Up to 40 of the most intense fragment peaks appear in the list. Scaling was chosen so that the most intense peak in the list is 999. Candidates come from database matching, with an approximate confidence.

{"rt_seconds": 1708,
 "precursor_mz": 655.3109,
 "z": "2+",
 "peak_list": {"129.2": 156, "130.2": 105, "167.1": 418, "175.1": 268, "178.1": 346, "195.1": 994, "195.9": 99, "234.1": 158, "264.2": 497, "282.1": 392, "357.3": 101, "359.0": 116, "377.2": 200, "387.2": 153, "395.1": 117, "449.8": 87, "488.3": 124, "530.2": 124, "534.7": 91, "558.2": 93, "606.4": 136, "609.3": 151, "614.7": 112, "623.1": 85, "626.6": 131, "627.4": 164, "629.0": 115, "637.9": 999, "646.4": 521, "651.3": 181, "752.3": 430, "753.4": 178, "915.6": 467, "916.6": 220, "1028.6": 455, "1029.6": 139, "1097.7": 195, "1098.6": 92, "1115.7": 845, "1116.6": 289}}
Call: GHSLYTYTPDR (0.99)
Mass error: -2.0 ppm; Bonds covered: 8 of 10; Protein: Glutathione synthetase (gshB, A0AAX3WL19); Neutral mass: 1308.607 Da; Stretches of unproven order: G1-H2, P9-D10
Annotation: {"195.1": "b2", "1115.7": "y9", "646.4": "precursor-H2O^2+", "264.2": "b3-H2O", "915.6": "y7", "1028.6": "y8", "752.3": "y6", "167.1": "a2", "282.1": "b3", "1116.6": "y9 iso1", "175.1": "y1", "916.6": "y7 iso1", "377.2": "b4-H2O or y6^2+", "651.3": "y5", "753.4": "y6 iso1", "387.2": "y3", "1029.6": "y8 iso1", "488.3": "y4", "395.1": "b4", "558.2": "b5 or y9^2+"}

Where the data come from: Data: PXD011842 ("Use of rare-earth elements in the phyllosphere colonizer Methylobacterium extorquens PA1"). Source organism: Methylorubrum extorquens PA1. Enzymatic digestion was performed using trypsin. Run on Orbitrap Fusion, fragmented with HCD. Fragments were measured at unit resolution, so match them within 0.5 m/z.